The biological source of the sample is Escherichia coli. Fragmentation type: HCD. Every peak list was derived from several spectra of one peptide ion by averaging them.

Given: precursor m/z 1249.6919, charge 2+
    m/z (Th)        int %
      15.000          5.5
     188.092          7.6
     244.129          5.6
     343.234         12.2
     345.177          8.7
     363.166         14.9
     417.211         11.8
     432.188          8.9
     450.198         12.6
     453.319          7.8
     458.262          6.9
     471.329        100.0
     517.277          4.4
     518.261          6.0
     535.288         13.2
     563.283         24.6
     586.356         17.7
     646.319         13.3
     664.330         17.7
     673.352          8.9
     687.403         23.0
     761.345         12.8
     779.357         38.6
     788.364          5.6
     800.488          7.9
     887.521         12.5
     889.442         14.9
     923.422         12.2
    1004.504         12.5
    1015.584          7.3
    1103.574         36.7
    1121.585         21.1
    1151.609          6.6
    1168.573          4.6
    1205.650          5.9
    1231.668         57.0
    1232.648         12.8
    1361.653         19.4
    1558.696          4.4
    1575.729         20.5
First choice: RPAPITVEWAKYAQSLTDKPVK [probable, 90%]
PTMs: none | Formula: C115H184N30O32 | Calculated mass: 2497.3693 Da | Matched intensity: 37% | Species: Escherichia coli
Assigned peaks: 471.329 is y4 | 687.403 is y6 | 586.356 is y5 | 363.166 is int YAQ | 450.198 is int YAQS | 887.521 is y8 | 343.234 is y3 | 345.177 is int TDK | 800.488 is y7 | 453.319 is y4-H2O | 1015.584 is y9 | 458.262 is int LTDK | 244.129 is int DK